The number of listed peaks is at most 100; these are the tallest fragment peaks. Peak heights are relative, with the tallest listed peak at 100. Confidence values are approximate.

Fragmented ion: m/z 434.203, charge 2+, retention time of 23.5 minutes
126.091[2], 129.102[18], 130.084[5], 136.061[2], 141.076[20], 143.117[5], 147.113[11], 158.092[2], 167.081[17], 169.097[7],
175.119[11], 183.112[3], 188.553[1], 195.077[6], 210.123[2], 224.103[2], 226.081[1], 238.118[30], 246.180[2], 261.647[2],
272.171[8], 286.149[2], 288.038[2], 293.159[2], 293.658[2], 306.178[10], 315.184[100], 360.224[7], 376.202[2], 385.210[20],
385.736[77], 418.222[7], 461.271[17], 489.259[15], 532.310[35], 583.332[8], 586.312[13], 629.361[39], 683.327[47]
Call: S[Phospho]APATGGVK [99%]
Elemental formula: C33H59N10O15P
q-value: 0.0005
Observed mass: 866.391 Da
Fragment ions:
- y1 +K, 147.11
- y2 +V, 246.18
- y4 +GG, 360.22
- y5 +T, 461.27
- y6 +A, 532.31
- y7 +P, 629.36
- y7(2+), 315.18
- y1-H2O, 129.10
- y1-NH3, 130.08
- y7-H2O(2+), 306.18
- b3-H3PO4, 238.12
- p-H3PO4(2+), 385.21
- internal AP, 169.10

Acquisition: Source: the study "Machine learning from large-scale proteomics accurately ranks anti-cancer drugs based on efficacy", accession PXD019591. organism=Homo sapiens. Peptides were produced with trypsin as the protease. Mass spectrometer: Q Exactive Plus.